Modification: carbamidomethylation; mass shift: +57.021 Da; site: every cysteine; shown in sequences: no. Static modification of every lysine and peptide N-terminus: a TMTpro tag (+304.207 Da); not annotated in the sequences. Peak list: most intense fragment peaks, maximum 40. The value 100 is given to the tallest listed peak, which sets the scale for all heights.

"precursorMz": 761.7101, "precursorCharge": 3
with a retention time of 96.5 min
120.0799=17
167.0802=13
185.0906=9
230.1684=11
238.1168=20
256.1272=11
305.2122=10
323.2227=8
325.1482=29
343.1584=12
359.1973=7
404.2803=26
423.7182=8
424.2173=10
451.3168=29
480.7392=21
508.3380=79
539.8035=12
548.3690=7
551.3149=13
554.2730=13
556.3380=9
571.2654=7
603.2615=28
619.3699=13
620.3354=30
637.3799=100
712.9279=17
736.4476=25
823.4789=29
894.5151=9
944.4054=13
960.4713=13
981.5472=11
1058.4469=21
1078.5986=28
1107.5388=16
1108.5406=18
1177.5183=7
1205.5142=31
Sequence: VM[+15.9949]S[+79.9663]PENFPSASVEGK
Est. probability: 0.99
Runners-up: none in contention
Chemical formula: C84[13C]14H158N19[15N]4O34PS | Theoretical neutral mass: 2282.1151 Da | Stretches of unproven order: S3-E5
Matched peaks: 120.0799 = immonium F | 167.0802 = internal-PS-H2O | 185.0906 = internal-PS | 238.1168 = internal-PSA-H2O | 256.1272 = internal-PSA | 305.2122 = cleaved tag | 343.1584 = internal-PSAS | 404.2803 = b1+ | 451.3168 = y1+ | 508.3380 = y2+ | 539.8035 = y8++ | 551.3149 = b2+ | 571.2654 = internal-PSASVE | 619.3699 = y3-H2O+ | 620.3354 = b3-H3PO4+ | 637.3799 = y3+ | 736.4476 = y4+ | 823.4789 = y5+ | 894.5151 = y6+ | 944.4054 = b5+ | 960.4713 = b6-H3PO4+ | 981.5472 = y7+ | 1058.4469 = b6+ | 1078.5986 = y8+ | 1107.5388 = b7-H3PO4+ | 1108.5406 = b7-H3PO4+ M+1 | 1177.5183 = a7+ | 1205.5142 = b7+

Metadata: Proteins were digested with trypsin. Fragmentation = HCD.